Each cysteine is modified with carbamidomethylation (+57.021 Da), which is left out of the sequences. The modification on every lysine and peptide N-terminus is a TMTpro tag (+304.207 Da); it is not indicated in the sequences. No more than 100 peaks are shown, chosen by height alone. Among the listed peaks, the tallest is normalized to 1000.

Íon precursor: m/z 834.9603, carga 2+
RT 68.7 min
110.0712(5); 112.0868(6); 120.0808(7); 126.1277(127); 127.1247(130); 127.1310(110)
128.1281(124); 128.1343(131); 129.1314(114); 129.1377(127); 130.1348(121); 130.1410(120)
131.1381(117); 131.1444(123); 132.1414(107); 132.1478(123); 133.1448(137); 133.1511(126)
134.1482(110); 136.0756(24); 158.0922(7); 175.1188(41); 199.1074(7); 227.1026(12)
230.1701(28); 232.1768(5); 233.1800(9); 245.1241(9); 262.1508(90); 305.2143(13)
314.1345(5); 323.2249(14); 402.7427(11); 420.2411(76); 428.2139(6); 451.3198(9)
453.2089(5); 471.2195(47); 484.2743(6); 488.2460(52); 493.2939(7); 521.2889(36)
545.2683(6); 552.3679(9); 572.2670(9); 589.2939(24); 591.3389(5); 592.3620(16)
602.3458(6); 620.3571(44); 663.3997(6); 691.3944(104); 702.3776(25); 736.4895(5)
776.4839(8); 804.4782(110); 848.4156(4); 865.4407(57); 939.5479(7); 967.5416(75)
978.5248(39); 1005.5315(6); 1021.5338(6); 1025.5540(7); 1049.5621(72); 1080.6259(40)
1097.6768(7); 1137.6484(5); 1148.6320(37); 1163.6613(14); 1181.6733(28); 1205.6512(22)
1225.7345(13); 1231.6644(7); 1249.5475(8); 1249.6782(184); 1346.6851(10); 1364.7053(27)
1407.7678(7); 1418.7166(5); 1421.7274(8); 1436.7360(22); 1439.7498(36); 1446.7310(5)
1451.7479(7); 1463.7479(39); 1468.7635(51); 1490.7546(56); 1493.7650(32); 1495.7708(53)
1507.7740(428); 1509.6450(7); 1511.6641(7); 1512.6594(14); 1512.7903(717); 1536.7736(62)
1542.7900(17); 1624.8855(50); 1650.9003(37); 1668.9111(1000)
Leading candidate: DTVAIYLTPESR (prob. 0.99)
Modifications: only the fixed ones
Calculated monoisotopic mass: 1667.9055 Da
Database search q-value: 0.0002
Protein's organism: Rattus norvegicus
Measured neutral mass: 1667.906 Da
Fragment annotation:
- precursor, 1668.9111
- y11, 1249.6782
- reporter ion, 133.1448
- reporter ion, 128.1343
- reporter ion, 127.1247
- reporter ion, 129.1377
- reporter ion, 126.1277
- reporter ion, 133.1511
- reporter ion, 128.1281
- reporter ion, 132.1478
- reporter ion, 131.1444
- reporter ion, 130.1348
- reporter ion, 130.1410
- reporter ion, 131.1381
- reporter ion, 129.1314
- reporter ion, 127.1310
- reporter ion, 134.1482
- b5, 804.4782
- reporter ion, 132.1414
- b4, 691.3944
- y2, 262.1508
- b1, 420.2411
- b6, 967.5416
- y9, 1049.5621
- y7, 865.4407
- y4, 488.2460
- y4-NH3, 471.2195
- b3, 620.3571
- y1, 175.1188
- b7, 1080.6259
- y8, 978.5248
- y10, 1148.6320
- b2, 521.2889
- b8, 1181.6733
- y6, 702.3776
- y5, 589.2939
- imm Y, 136.0756
- a3, 592.3620
- b8-H2O, 1163.6613
- whole tag, 305.2143
- y2-NH3, 245.1241
- y5-NH3, 572.2670
- a5, 776.4839
- a6, 939.5479
- y11-H2O, 1231.6644
- y1-NH3, 158.0922
- b10, 1407.7678
- a2, 493.2939
- a4, 663.3997
- imm R-NH3, 112.0868
- b3-H2O, 602.3458
- internal PES, 314.1345
- y7-NH3, 848.4156

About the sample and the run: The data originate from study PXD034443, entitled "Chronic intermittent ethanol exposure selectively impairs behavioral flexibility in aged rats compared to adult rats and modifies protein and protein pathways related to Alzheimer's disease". The origin of the sample is Rattus norvegicus. Conditions of this sample: material: hippocampus; time: young adult (8 weeks old at start); tmt mix: ethanol gavage and water gavage rats; fraction: 23. The proteins underwent trypsin digestion. These spectra were measured on Q Exactive HF.